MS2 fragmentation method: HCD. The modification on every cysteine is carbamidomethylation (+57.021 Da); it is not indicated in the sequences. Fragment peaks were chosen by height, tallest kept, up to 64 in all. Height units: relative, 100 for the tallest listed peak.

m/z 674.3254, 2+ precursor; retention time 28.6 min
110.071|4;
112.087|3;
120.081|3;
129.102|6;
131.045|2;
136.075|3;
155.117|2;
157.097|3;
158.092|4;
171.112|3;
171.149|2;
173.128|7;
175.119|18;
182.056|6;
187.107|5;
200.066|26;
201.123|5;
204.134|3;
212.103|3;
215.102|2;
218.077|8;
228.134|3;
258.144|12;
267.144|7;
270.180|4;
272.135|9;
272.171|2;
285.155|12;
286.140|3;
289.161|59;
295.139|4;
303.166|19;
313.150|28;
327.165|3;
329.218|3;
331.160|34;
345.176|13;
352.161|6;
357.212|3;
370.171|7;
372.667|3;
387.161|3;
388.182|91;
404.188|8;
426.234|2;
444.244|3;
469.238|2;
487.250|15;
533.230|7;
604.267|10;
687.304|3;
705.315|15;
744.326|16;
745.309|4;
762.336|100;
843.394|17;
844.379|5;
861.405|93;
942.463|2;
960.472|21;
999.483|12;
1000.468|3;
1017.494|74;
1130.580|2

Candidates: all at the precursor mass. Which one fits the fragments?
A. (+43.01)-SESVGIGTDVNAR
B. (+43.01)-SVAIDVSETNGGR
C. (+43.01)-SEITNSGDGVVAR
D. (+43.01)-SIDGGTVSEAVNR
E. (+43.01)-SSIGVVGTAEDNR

It is E, (+43.01)-SSIGVVGTAEDNR. Tally of matched b and y ions: 2 for A, 3 for B, 2 for C, 3 for D and 16 for E.

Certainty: 0.99
What each peak is: 112.09 is imm(R-NH3) | 129.10 is GV-CO internal | 131.05 is b1 | 157.10 is GV internal | 158.09 is y1-NH3 | 171.11 is IG internal | 173.13 is SI-CO internal | 175.12 is y1 | 200.07 is b2-H2O | 201.12 is SI internal | 218.08 is b2 | 258.14 is SIG internal | 270.18 is IGV internal | 272.14 is y2-NH3 | 289.16 is y2 | 303.17 is a3 | 313.15 is b3-H2O | 331.16 is b3 | 357.21 is SIGV internal | 370.17 is b4-H2O | 372.67 is y7-H2O^2 | 387.16 is y3-NH3 | 388.18 is b4 | 404.19 is y3 | 469.24 is b5-H2O | 487.25 is b5 | 533.23 is y4 | 604.27 is y5 | 687.30 is y6-H2O | 705.32 is y6 | 744.33 is y7-H2O | 745.31 is y7-NH3 | 762.34 is y7 | 843.39 is y8-H2O | 844.38 is y8-NH3 | 861.41 is y8 | 942.46 is y9-H2O | 960.47 is y9 | 999.48 is y10-H2O | 1000.47 is y10-NH3 | 1017.49 is y10 | 1130.58 is y11